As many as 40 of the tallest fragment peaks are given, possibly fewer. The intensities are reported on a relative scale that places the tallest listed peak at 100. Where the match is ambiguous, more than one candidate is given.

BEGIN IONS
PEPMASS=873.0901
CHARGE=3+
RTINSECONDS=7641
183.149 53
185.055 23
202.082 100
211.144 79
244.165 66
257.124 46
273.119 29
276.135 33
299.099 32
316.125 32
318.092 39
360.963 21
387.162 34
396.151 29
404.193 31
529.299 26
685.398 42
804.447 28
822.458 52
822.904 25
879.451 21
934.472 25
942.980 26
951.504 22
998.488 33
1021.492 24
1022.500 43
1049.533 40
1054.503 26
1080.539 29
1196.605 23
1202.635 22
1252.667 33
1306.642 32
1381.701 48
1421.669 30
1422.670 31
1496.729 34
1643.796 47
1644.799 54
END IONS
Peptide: NSNAAFQQLFDESTLEHRPSTPK
Confidence: confident, 99%
PTMs: none
Molecular formula: C113H173N33O39
Calculated monoisotopic mass: 2616.2568 Da
Precursor mass error: -3.2 ppm
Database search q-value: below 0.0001
Source protein: Uncharacterized protein (CT1184, Q8KD70)
Protein's organism: Chlorobaculum tepidum
Fragment annotation:
mz,ion
244.17,y2
529.30,y5
685.40,y6
822.46,y7
951.50,y8
1252.67,y11
1381.70,y12
1496.73,y13
1643.80,y14
942.98,y16++
1080.54,y18++
202.08,b2
316.13,b3
387.16,b4
804.45,y7-H2O
934.47,y8-NH3
998.49,y17-NH3++
185.06,b2-NH3
299.10,b3-NH3
257.12,int(QQ)
273.12,int(SNA)
276.14,int(FQ)
404.19,int(FQQ)
1644.80,y14 M+1

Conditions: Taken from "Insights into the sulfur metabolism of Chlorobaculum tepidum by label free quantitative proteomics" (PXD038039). Species of origin: Chlorobaculum tepidum TLS. Digestion was done with trypsin. The data were collected using HCD fragmentation.